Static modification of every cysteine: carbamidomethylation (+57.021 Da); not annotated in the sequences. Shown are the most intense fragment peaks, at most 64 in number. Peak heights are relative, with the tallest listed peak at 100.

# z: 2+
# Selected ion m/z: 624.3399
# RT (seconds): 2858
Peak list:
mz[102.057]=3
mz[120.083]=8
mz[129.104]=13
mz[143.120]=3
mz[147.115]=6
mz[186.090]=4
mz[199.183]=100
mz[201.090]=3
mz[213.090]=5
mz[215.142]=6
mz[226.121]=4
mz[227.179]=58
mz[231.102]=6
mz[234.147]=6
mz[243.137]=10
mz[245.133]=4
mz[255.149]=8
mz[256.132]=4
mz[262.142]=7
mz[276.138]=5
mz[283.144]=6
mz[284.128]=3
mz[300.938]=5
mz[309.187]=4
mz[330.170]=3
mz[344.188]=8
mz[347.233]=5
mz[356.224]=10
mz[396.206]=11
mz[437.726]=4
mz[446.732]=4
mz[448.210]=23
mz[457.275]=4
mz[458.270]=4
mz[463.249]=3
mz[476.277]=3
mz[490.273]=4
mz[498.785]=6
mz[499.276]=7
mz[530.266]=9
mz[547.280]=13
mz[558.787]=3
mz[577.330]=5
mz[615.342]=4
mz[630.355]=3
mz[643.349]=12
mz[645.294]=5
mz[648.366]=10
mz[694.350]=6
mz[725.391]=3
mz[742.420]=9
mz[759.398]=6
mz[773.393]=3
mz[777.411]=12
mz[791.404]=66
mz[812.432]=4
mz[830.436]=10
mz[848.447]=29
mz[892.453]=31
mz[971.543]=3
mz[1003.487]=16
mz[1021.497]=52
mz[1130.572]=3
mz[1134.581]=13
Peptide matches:
  ILETPFVGEDK | confident, 99%
Modified residues: none | Formula: C57H90N12O19 | Mass error: +16.6 ppm | Share of listed intensity explained: 71% | Bonds covered: 9 of 10 | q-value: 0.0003 | Order not fixed by the main ion series: G8-E9
Marked peaks: imm. E at 102.057, imm. F at 120.083, y(1)-H2O at 129.104, y(1) at 147.115, a(2) at 199.183, internal-ET-H2O at 213.090, internal-LE-CO at 215.142, b(2) at 227.179, internal-ET at 231.102, internal-LE at 243.137, internal-PF at 245.133, y(2) at 262.142, internal-LET at 344.188, b(3) at 356.224, y(7) 2+ at 396.206, y(8)-H2O 2+ at 437.726, y(8) 2+ at 446.732, y(4) at 448.210, b(4) at 457.275, internal-PFVGE at 530.266, y(5) at 547.280, y(10)-H2O 2+ at 558.787, internal-PFVGED at 645.294, y(6) at 694.350, y(7)-H2O at 773.393, y(7) at 791.404, y(8) at 892.453, y(9)-H2O at 1003.487, y(9) at 1021.497, y(10) at 1134.581

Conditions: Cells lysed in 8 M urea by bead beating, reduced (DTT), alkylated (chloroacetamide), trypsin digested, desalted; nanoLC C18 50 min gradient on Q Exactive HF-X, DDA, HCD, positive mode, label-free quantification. Experimental condition: material: bacterial cells; medium: meat simulation medium; time: exponential growth phase. For digestion, trypsin was used. These are HCD spectra acquired on Q Exactive HF-X.